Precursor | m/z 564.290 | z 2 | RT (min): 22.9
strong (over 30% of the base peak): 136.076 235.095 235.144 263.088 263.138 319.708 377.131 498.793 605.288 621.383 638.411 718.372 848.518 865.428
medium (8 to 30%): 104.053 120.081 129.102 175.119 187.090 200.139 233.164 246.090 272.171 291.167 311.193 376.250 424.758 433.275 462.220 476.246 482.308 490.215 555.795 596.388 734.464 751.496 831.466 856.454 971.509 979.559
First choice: YVFIENASGK
Estimated confidence: 99%
Mods: none | Molecular formula: C52H78N12O16 | Theoretical neutral mass: 1126.5659 Da | Intensity explained: 26% | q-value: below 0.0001 | From protein: Biotin/lipoyl attachment domain-containing protein (Amuc_0947, B2UQP4) | Position in protein: 229-238 | Species: Akkermansia muciniphila | Measured neutral mass: 1126.565 Da
Fragment matches:
- 120.081: imm. F
- 129.102: y1-H2O
- 136.076: imm. Y
- 235.144: a2
- 263.138: b2
- 291.167: y3
- 476.246: y5
- 605.288: y6
- 718.372: y7
Probable co-eluting peptide: MMNLPIRPR/2 at m/z 564.31, with y1 175.119, b2 263.088, y2 272.171, b3 377.131, b4 490.215, y5 638.411, y6 751.496, b7 856.454

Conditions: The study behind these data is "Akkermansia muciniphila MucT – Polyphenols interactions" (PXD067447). Source species: Akkermansia muciniphila ATCC BAA-835. The sample: strain: MucT (ATCC BAA-835); material: cells; medium: basal medium; treatment: vehicle control; time: 21 h. The sample was digested using trypsin. Instrument: Orbitrap Exploris 480 (fragmentation by HCD).